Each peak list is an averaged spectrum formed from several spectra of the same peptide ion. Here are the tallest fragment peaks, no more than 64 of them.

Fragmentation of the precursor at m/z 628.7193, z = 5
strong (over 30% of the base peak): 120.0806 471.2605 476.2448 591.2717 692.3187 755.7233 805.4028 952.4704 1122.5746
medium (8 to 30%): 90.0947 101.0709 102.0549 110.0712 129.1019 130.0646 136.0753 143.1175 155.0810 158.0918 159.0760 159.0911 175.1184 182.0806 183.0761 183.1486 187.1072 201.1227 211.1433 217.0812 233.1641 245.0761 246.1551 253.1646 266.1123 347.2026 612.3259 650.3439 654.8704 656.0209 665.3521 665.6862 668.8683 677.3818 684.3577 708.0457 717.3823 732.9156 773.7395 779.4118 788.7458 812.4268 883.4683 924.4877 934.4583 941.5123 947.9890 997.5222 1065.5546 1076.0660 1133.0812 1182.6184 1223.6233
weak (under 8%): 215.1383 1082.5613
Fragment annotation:
  175.1184 y1
  246.1551 y2
  347.2026 y3
  476.2448 y4
  591.2717 y5
  692.3187 y6
  805.4028 y7
  952.4704 y8
  1065.5546 y9
  1122.5746 y10
  1223.6233 y11
  158.0918 y1-NH3
  934.4583 y8-H2O
  266.1123 b3-H2O
  159.0760 internal TG
  215.1383 internal LT
  217.0812 internal TD
  245.0761 internal DE
  102.0549 Imm-E
  120.0806 Imm-F
  159.0911 Imm-W
Leading candidate: DPANLK[+8.0142]WDEVGVDVVAEATGLFLTDETAR (90%)
Mods: a heavy SILAC label on K6; Backbone bonds with an ion: 11 of 28; Protein match: Glyceraldehyde-3-phosphate dehydrogenase A (gapA, P0A9B2); Order not shown by the fragments: D1-A18

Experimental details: Species sampled: Escherichia coli. Fragmentation by HCD.